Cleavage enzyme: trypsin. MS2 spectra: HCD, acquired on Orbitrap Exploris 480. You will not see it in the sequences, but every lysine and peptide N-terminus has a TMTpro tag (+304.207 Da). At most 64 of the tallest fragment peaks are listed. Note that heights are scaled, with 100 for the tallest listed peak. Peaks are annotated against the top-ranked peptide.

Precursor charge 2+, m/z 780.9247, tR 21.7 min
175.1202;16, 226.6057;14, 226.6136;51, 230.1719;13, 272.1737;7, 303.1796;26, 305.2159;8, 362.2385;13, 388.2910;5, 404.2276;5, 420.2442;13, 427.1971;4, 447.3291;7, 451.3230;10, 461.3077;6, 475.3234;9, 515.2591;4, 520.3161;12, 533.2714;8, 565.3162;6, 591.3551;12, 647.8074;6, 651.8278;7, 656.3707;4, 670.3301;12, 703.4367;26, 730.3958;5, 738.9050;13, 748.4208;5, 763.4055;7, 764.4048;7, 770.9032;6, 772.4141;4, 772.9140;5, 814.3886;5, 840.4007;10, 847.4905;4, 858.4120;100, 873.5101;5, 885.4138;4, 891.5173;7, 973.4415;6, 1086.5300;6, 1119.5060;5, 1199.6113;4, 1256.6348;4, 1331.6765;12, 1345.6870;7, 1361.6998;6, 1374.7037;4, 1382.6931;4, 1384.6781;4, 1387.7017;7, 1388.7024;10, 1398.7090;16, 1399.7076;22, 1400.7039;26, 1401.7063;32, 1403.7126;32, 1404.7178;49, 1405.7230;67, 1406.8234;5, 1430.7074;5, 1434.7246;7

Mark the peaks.
175.1202 y1; 303.1796 y2; 533.2714 y4; 670.3301 y5; 858.4120 y7; 973.4415 y8; 1086.5300 y9; 1199.6113 y10; 362.2385 b1; 475.3234 b2; 703.4367 b4; 891.5173 b6; 565.3162 b8(2+); 515.2591 y4-18; 840.4007 y7-18; 873.5101 b6-18; 447.3291 a2; 772.4141 parent-17(2+); 427.1971 int(STHT); 305.2159 intact tag; 772.9140 parent-17(2+) 13C

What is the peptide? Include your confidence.
GIIDSTHTEQR, probability 0.99

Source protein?
Plasma membrane calcium-transporting ATPase 2 (Atp2b2, Q9R0K7), residues 757 to 767.

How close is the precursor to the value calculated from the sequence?
Theoretical m/z = 780.9187, thus error = +7.7 ppm.